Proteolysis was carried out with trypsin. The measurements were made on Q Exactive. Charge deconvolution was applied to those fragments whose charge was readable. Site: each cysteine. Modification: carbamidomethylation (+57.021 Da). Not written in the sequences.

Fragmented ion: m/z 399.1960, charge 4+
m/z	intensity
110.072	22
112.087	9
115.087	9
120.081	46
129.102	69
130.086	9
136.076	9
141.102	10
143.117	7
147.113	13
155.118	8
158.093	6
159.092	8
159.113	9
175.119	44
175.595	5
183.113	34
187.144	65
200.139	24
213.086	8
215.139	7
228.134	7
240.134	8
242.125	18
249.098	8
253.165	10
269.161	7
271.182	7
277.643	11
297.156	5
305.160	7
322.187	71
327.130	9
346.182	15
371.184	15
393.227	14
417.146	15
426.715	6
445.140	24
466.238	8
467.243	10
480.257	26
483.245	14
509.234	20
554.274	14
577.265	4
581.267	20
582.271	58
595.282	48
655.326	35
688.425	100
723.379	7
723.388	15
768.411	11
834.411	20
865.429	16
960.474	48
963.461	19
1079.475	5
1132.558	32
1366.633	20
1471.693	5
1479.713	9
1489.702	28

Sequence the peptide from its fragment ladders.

A precursor at m/z 399.1960 with charge 4+ means a neutral mass of 1592.755 Da.

y series read C-terminus first; origin at water plus a proton (19.018):
y1 175.119: +156.101 = R
y2 322.187: +147.068 = F
y3 393.227: +71.040 = A
y4 480.257: +87.030 = S
y5 595.282: +115.025 = D
y6 723.379: +128.097 = K
y ion 1366.633: +643.254 = an open gap
y ion 1479.713: +113.080 = L/I
From: last y ion; to: whole peptide (MH+); difference: 114.05 = N

Sequence with mass gaps: NL(643.254 Da)KDSAFR. Mass does not tell L from I, so L stands for either.

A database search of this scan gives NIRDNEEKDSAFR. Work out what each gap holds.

643.254 Da is RDNEE, whose residues add up to 643.256.
The peptide's calculated mass is 1592.754 Da.

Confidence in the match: 99%
Assigned peaks:
mz,ion
175.12,y1+
322.19,y2+
393.23,y3+
480.26,y4+
595.28,y5+
723.38,y6+
426.72,y7++
1366.63,y11+
1479.71,y12+
228.13,b2+
158.09,y1-NH3+
305.16,y2-NH3+
834.41,y7-H2O+
963.46,y8-H2O+
200.14,a2+
112.09,R-NH3 immonium
120.08,F immonium